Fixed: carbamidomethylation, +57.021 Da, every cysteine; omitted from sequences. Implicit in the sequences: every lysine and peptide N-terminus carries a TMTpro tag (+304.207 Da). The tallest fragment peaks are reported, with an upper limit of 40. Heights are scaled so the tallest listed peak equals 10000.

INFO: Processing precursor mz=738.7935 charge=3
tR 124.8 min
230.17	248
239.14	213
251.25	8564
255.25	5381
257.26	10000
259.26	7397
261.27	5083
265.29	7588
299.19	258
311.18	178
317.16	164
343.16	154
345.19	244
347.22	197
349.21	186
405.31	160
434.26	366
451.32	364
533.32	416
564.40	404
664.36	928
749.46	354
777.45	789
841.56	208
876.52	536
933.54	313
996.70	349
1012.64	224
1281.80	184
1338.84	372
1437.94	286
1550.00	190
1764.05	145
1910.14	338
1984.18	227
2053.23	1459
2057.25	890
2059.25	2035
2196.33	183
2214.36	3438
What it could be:
#1 EVMIVGIGDKIK (prob. 90%)
Modifications: only the fixed ones | Formula: C82[13C]21H179N17[15N]6O26S | Theoretical neutral mass: 2213.3639 Da | Precursor error: -2.4 ppm | Explained intensity: 15% | Bond coverage: 9 of 11 | Protein: ATP synthase subunit gamma (LOC100760824, G3GR61) | Residues: 127-138 | Observed mass: 2213.359 Da | Residues the ladder does not order: I7-D9
Identified fragments: 434.26 [b1], 451.32 [y1], 533.32 [b2], 564.40 [y2], 664.36 [b3], 749.46 [a4], 777.45 [b4], 876.52 [b5], 933.54 [b6], 996.70 [y3], 1338.84 [y7], 1437.94 [y8], 1764.05 [b11], 2214.36 [precursor]

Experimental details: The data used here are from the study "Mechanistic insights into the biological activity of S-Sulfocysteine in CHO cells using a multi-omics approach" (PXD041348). Sample: Cricetulus griseus. Recorded for this sample: run type: fraction series; strain: CHO-K1 GS; material: cells; extract: tryptic peptides, high pH reversed-phase fraction; fraction: fraction 4. The digesting enzyme was trypsin. The peptides were measured on timsTOF Pro.